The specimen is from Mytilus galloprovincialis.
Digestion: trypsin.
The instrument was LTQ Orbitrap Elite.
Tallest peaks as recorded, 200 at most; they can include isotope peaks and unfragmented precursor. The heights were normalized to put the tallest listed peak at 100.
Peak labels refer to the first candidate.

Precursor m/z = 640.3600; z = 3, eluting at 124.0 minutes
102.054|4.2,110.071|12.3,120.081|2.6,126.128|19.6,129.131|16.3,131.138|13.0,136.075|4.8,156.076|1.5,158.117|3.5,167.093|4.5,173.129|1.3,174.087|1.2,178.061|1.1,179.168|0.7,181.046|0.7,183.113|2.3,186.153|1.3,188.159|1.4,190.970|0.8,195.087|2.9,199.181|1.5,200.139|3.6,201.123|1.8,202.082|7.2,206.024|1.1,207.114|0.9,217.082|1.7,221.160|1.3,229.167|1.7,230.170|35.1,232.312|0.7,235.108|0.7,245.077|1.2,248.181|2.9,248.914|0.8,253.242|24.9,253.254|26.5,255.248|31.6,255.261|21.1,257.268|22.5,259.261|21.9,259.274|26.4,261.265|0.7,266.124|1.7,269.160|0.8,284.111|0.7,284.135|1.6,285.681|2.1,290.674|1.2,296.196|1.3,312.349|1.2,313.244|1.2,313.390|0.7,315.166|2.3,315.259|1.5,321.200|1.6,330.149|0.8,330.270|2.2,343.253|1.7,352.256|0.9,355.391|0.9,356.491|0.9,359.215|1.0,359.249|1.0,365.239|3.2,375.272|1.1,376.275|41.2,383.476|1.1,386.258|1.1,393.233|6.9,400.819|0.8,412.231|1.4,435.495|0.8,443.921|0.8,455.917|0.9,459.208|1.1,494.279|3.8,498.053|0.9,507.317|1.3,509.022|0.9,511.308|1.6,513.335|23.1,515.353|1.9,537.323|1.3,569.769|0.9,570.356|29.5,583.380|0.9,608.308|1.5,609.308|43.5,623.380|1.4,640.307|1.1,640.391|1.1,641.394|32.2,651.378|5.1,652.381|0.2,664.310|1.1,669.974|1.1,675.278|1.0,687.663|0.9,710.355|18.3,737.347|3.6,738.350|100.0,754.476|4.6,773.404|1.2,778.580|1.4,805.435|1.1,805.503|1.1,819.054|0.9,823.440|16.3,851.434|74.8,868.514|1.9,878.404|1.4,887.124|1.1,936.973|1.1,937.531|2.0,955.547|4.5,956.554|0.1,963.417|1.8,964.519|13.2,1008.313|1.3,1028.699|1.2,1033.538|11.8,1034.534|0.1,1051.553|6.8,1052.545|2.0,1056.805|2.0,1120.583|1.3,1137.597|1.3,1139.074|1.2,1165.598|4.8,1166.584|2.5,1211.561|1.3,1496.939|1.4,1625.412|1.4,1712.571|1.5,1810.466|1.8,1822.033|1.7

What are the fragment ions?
[(376.275, "y1"), (513.335, "y2"), (570.356, "y3"), (285.681, "y3++"), (321.200, "y4++"), (754.476, "y5"), (868.514, "y6"), (955.547, "y7"), (393.233, "b1"), (494.279, "b2"), (609.308, "b3"), (738.350, "b4"), (851.434, "b5"), (964.519, "b6"), (1051.553, "b7"), (1165.598, "b8"), (359.249, "y1-NH3"), (623.380, "y4-H2O"), (1033.538, "b7-H2O"), (365.239, "a1"), (710.355, "a4"), (823.440, "a5"), (1137.597, "a8"), (167.093, "int. GH-CO"), (173.129, "int. IS-CO"), (174.087, "int. SN-CO"), (183.113, "int. IS-H2O"), (195.087, "int. GH"), (201.123, "int. IS"), (202.082, "int. SN"), (217.082, "int. TN[+0.9840]"), (245.077, "int. N[+0.9840]E"), (266.124, "int. AGH"), (315.166, "int. ISN"), (459.208, "int. TN[+0.9840]EL"), (102.054, "imm. E"), (110.071, "imm. H"), (136.075, "imm. Y"), (230.170, "whole tag"), (126.128, "reporter"), (129.131, "reporter"), (131.138, "reporter"), (956.554, "y7 isotope"), (1034.534, "b7-H2O isotope")]

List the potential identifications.
[+229.1629]-YTN[+0.9840]ELISNIAGHK[+229.1629] (secure)

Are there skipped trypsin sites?
No missed sites.

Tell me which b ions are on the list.
b1, b2, b3, b4, b5, b6, b7 and b8.

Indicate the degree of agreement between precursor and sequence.
Computed m/z 640.3595, giving +0.8 ppm error.